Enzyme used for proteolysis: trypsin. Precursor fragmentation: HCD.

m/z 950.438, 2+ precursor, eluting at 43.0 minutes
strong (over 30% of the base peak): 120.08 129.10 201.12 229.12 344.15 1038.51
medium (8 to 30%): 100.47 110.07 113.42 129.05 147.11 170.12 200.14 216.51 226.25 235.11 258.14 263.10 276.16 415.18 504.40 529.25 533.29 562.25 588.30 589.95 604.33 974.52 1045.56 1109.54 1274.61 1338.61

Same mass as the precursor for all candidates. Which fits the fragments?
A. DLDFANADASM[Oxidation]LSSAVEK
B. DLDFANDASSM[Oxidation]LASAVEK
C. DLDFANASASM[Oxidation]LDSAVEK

Option B: DLDFANDASSM[Oxidation]LASAVEK. In terms of matched b and y ions, the counts are 8 for A, 10 for B and 7 for C.

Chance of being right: 0.99
Ion assignments: 147.11 -> y1+ +K, 276.16 -> y2+ +E, 533.29 -> y5+ +SAV, 604.33 -> y6+ +A, 1038.51 -> y10+, 1109.54 -> y11+ +A, 1338.61 -> y13+ +ND, 229.12 -> b2+ +DL, 344.15 -> b3+ +D, 562.25 -> b5+ +FA, 129.10 -> y1-H2O+, 258.14 -> y2-H2O+, 1045.56 -> y11-CH4SO+, 201.12 -> a2+, 235.11 -> DF-CO internal, 263.10 -> DF internal, 120.08 -> imm. F